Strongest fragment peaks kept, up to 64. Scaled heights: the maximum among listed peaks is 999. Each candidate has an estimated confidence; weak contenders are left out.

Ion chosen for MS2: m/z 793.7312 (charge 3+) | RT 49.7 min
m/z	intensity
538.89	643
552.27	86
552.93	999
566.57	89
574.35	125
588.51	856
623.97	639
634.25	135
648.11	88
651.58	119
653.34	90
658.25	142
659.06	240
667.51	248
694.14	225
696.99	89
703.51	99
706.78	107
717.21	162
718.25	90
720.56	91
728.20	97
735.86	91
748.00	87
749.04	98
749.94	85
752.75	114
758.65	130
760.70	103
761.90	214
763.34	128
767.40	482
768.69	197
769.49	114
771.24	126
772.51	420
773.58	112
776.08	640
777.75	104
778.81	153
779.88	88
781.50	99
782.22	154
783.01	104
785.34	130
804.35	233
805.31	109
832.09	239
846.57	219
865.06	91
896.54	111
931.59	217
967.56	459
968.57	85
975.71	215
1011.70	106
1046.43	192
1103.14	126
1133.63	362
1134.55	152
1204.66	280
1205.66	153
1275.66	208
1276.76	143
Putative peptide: [+229.1629]-QFEK[+42.0106]YHAASAEEQATIER
How sure: 99%
Could also be: none
Formula: C101[13C]4H160N27[15N]O35 | Precursor mass error: +0.5 ppm | Explained intensity: 52% | Bonds covered: 13 of 17 | Species: Homo sapiens | Measured neutral mass: 2378.172 Da
Annotation:
552.93	b(6)++
588.51	b(7)++
623.97	b(8)++
767.40	b(11)++
967.56	b(5)
1133.63	y(10)
1204.66	y(11)
667.51	b(9)++
832.09	b(12)++
804.35	b(4)
846.57	y(7)
931.59	b(14)++
975.71	y(8)
1275.66	y(12)
1046.43	y(9)
1205.66	y(11) M+1
1134.55	y(10) M+1
1276.76	y(12) M+1
634.25	b(3)
1103.14	b(17)++
805.31	b(4) M+1
1011.70	y(17)++
968.57	b(5) M+1

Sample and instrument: Derived from Homo sapiens. Recorded for this sample: material: cells; health: high grade serous ovarian cancer; extract: acetyl-lysine peptide enrichment (acetylome); multiplexed conditions: cell line pairs (platinum-sensitive and resistant), carboplatin 8 h, 24 h or vehicle, plus bridge channel. Proteins were cut into peptides with trypsin. Acquired on Orbitrap Fusion with CID. Low-resolution MS/MS; allow 0.5 m/z on fragment masses.